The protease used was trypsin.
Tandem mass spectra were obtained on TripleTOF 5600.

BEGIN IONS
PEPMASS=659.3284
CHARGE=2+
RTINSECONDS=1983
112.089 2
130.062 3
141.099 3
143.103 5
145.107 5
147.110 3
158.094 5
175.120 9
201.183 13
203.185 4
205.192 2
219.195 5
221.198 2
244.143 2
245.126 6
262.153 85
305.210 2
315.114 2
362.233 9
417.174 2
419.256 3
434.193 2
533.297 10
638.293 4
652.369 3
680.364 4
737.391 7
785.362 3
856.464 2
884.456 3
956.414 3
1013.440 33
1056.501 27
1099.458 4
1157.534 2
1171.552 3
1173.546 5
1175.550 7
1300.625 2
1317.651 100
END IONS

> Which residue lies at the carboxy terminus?
That is arginine (R).

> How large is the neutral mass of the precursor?
It comes to 1316.642 Da, via (m/z − 1.00728) × 2.

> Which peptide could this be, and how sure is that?
#1 (itraq8)-GGNFGFGDSR: 99%

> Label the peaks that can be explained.
y1-NH3 at 158.09, y1 at 175.12, y2-H2O at 244.14, y2-NH3 at 245.13, y2 at 262.15, tag ion at 305.21, b1 at 362.23, y4-NH3 at 417.17, b2 at 419.26, y4 at 434.19, b3 at 533.30, y6 at 638.29, a4 at 652.37, b4 at 680.36, b5 at 737.39, y7 at 785.36, a6 at 856.46, b6 at 884.46, y9 at 956.41, b8 at 1056.50, precursor at 1317.65

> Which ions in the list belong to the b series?
b1, b2, b3, b4, b5, b6 and b8.